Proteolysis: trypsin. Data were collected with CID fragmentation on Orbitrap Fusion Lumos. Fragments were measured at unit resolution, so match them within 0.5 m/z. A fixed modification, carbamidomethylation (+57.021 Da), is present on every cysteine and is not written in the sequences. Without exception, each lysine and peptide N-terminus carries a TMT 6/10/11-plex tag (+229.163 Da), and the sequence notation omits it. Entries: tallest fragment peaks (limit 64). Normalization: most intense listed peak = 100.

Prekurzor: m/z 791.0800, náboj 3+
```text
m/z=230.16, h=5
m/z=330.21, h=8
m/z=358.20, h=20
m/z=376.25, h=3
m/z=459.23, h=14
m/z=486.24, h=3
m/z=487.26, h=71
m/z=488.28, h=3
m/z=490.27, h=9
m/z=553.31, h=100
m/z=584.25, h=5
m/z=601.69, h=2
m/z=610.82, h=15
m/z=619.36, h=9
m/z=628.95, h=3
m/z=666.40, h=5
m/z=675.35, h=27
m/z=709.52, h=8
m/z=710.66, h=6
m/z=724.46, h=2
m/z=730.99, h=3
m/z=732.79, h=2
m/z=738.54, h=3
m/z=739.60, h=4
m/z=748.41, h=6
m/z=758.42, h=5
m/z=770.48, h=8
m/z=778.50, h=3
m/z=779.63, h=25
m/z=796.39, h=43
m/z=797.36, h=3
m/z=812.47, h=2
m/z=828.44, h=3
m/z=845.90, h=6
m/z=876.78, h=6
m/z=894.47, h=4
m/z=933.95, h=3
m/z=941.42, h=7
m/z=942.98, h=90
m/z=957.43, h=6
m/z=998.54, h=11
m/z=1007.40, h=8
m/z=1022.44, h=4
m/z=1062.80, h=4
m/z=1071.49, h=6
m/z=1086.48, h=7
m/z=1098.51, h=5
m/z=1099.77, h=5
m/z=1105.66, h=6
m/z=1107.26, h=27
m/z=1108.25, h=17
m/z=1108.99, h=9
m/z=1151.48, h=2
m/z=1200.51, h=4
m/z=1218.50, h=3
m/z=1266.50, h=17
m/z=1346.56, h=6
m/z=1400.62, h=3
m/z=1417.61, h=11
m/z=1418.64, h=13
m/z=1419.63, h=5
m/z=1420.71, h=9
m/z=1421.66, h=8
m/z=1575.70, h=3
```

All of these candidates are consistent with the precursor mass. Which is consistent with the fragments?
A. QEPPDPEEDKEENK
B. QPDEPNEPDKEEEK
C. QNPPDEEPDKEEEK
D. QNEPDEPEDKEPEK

Choice A (QEPPDPEEDKEENK). Looking at matched b and y ions, we get 25 for A, 9 for B, 8 for C and 9 for D.

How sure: 0.99
Fragment ions:
ion	m/z
a1	330.21
b1	358.20
y1	376.25
a2	459.23
b2	487.26
b2 isotope	488.28
y2	490.27
y5++	553.31
b3	584.25
y6++	610.82
y3	619.36
y7++	675.35
y8-H2O++	730.99
y4	748.41
y9-H2O++	779.63
b5	796.39
b5 isotope	797.36
b10++	812.47
y10++	845.90
y11++	894.47
y12-H2O++	933.95
b12++	941.42
y12++	942.98
b13++ or y13-H2O++	998.54
y13++	1007.40
b7	1022.44
y5	1105.66
b8	1151.48
b9	1266.50
y9	1575.70